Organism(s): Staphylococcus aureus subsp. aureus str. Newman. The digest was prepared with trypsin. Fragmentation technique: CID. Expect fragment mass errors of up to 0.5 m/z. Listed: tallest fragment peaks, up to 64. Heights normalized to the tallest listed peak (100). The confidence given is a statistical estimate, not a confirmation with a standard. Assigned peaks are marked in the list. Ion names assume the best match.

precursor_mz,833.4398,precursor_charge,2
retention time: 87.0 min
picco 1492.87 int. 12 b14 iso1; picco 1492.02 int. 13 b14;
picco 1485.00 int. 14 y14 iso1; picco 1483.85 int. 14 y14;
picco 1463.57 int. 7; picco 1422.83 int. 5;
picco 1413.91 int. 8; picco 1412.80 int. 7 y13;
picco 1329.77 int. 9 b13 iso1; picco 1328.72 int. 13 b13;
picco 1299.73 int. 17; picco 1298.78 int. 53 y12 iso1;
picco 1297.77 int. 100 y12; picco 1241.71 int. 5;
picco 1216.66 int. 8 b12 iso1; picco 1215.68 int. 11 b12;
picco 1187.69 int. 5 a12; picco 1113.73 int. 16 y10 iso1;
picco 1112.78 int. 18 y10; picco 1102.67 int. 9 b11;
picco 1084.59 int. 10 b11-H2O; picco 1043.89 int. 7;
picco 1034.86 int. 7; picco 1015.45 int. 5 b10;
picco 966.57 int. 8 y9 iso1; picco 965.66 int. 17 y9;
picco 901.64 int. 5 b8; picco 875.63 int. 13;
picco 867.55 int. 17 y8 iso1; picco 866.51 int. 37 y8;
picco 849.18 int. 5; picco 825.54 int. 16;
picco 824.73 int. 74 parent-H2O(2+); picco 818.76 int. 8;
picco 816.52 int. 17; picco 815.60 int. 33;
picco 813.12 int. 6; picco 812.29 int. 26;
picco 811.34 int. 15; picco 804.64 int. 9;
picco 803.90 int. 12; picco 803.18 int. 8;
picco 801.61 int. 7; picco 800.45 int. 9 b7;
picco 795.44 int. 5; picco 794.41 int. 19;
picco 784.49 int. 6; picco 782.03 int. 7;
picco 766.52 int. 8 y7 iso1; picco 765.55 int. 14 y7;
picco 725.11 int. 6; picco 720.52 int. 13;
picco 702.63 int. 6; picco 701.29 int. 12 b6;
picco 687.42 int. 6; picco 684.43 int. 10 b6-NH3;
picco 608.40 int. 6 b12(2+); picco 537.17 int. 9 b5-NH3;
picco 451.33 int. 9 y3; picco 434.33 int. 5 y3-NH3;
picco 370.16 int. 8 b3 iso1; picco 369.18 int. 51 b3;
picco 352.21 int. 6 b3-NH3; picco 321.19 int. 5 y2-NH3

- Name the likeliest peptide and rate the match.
  [Delta:H(2)C(2)]-RADGQFVTGGSILYR, 0.85

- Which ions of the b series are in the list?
  b3, b6, b7, b8, b10, b11, b12, b13 and b14.